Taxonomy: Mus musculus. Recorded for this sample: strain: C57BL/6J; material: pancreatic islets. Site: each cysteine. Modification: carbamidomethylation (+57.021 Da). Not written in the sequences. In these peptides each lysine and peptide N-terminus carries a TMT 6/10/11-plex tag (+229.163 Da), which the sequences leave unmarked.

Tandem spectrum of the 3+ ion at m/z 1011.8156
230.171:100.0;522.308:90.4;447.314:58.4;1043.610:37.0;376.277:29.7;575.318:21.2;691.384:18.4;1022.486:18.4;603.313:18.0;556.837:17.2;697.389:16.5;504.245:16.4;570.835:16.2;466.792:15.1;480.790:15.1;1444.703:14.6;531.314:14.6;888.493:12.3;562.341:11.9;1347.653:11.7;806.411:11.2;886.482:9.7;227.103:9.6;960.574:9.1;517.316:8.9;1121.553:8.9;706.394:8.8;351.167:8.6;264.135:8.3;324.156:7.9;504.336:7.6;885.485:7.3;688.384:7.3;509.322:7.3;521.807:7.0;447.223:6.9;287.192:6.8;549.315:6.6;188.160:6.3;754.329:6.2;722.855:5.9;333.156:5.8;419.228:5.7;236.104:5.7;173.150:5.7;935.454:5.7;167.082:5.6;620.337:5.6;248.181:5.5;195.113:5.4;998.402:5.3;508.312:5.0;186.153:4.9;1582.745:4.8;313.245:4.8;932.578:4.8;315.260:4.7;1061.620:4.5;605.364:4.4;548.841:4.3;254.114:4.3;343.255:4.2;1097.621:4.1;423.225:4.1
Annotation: y1 +K at 376.277, y2 +A at 447.314, y3 +D at 562.341, y4 +E at 691.384, y5 +D at 806.411, y6 +E at 935.454, y7 +S at 1022.486, y8 +V at 1121.553, y10 +PE at 1347.653, y11 +P at 1444.703, y11^2 at 722.855, b1 +G at 287.192, b2 +C at 447.223, b3 +G at 504.245, b4 +V at 603.313, b5 +K at 960.574, b5^2 at 480.790, b6-H3PO4 at 1043.610, b6-H3PO4^2 at 522.308, b7-H3PO4^2 at 570.835, a2 at 419.228, a4 at 575.318, a5 at 932.578, internal PP at 195.113, internal PE at 227.103, internal PPE at 324.156, internal PPEV at 423.225, cleaved tag at 230.171
First choice: GCGVKT[Phospho]PPSS[Phospho]PPEVSEDEDAK - 0.70 / GCGVKT[Phospho]PPS[Phospho]SPPEVSEDEDAK - 0.15 / GCGVKTPPS[Phospho]S[Phospho]PPEVSEDEDAK - 0.10